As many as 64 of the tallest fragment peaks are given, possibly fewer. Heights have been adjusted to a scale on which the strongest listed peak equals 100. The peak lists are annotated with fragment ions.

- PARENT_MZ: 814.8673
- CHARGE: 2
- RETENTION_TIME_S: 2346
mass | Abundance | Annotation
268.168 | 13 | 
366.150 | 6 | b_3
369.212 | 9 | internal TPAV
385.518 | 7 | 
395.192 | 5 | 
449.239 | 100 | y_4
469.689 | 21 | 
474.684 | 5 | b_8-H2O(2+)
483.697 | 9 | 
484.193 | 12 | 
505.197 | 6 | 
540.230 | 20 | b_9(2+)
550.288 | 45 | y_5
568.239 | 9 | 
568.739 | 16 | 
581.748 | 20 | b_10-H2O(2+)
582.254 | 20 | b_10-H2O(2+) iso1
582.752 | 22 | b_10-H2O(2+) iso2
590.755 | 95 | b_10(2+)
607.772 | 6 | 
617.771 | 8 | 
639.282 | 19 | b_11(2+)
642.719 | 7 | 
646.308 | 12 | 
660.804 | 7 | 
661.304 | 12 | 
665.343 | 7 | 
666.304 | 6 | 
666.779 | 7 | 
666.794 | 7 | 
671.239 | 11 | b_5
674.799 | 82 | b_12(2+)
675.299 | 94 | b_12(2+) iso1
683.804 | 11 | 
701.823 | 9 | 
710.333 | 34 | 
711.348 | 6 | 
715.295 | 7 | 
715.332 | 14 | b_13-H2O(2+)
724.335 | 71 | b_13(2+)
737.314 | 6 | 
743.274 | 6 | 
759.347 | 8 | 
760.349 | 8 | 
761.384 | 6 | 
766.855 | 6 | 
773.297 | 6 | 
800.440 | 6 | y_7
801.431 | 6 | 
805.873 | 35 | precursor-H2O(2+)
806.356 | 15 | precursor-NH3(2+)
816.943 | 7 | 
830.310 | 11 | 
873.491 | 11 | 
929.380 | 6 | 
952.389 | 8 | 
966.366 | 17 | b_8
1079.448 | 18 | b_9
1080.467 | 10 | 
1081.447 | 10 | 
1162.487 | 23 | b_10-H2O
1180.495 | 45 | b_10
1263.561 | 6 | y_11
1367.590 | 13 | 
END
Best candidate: HNNC[Propionamide]MASHLTPAVY
Conf.: very high, 99%
PTMs: propionamide on C4
Error: -2.1 ppm
Cleavages seen: 9 of 13
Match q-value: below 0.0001
From protein: Creatine kinase U-type, mitochondrial (CKMT1A, P12532)
Observed mass: 1627.720 Da
Order taken from the database: H1-N3, C4-M5, A6-S7

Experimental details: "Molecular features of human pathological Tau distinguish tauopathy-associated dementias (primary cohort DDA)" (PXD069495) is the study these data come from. The sample was taken from Homo sapiens. The peptides result from digestion with trypsin. MS used: timsTOF Pro.